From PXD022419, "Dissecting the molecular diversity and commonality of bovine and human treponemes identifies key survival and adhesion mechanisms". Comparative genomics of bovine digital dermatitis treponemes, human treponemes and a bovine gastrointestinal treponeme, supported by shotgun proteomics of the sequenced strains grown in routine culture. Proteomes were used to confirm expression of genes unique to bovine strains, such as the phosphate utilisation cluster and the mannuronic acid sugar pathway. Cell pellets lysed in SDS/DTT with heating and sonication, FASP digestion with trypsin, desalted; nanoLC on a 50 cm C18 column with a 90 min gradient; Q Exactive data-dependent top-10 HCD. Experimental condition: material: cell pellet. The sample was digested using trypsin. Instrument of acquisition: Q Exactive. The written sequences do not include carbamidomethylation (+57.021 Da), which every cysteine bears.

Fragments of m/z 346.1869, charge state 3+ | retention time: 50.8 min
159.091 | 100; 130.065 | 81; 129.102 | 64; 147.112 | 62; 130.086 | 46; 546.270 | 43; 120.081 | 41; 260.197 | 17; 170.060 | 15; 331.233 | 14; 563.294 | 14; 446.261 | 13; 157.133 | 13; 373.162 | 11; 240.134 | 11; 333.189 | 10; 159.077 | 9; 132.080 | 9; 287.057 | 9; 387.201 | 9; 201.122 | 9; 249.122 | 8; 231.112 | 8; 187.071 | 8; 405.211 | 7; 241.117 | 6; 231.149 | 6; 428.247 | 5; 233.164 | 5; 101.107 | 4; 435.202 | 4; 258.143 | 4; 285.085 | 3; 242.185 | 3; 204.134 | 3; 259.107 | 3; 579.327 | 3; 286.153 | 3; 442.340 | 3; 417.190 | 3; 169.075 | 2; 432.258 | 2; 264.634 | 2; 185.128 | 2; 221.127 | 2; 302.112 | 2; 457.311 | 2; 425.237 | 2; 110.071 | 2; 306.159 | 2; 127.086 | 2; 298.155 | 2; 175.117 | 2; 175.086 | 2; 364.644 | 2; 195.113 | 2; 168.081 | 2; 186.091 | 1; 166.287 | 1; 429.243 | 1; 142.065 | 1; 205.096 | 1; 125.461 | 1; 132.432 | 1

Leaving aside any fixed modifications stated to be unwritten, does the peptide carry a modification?
No, none to report.

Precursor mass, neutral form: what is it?
1035.539 Da. Working: subtract the proton mass 1.00728 from the m/z, then multiply by 3.

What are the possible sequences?
KEFWDALK
Probability correct: 0.99

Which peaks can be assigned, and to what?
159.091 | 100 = W immonium; 130.065 | 81 = ?; 129.102 | 64 = y1-H2O; 147.112 | 62 = y1; 130.086 | 46 = y1-NH3; 546.270 | 43 = ?; 120.081 | 41 = F immonium; 260.197 | 17 = y2; 170.060 | 15 = ?; 331.233 | 14 = y3; 563.294 | 14 = ?; 446.261 | 13 = y4; 157.133 | 13 = int AL-CO; 373.162 | 11 = ?; 240.134 | 11 = b2-H2O; 333.189 | 10 = ?; 159.077 | 9 = int DA-CO; 132.080 | 9 = ?; 287.057 | 9 = ?; 387.201 | 9 = b3-H2O; 201.122 | 9 = ?; 249.122 | 8 = ?; 231.112 | 8 = ?; 187.071 | 8 = int DA; 405.211 | 7 = b3; 241.117 | 6 = b2-NH3; 231.149 | 6 = ?; 428.247 | 5 = y4-H2O; 233.164 | 5 = ?; 101.107 | 4 = a1; 435.202 | 4 = ?; 258.143 | 4 = b2; 285.085 | 3 = ?; 242.185 | 3 = y2-H2O; 204.134 | 3 = ?; 259.107 | 3 = ?; 579.327 | 3 = ?; 286.153 | 3 = ?; 442.340 | 3 = ?; 417.190 | 3 = ?; 169.075 | 2 = ?; 432.258 | 2 = ?; 264.634 | 2 = ?; 185.128 | 2 = int AL; 221.127 | 2 = ?; 302.112 | 2 = int WD; 457.311 | 2 = ?; 425.237 | 2 = ?; 110.071 | 2 = ?; 306.159 | 2 = ?; 127.086 | 2 = ?; 298.155 | 2 = ?; 175.117 | 2 = ?; 175.086 | 2 = ?; 364.644 | 2 = ?; 195.113 | 2 = ?; 168.081 | 2 = ?; 186.091 | 1 = ?; 166.287 | 1 = ?; 429.243 | 1 = ?; 142.065 | 1 = ?; 205.096 | 1 = ?; 125.461 | 1 = ?; 132.432 | 1 = ?

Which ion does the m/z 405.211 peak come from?
That peak, m/z 405.211, is b3: the first 3 residues (KEF), charge 1+.

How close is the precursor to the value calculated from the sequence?
The calculated m/z comes out at 346.1869, for an error of -0.1 ppm.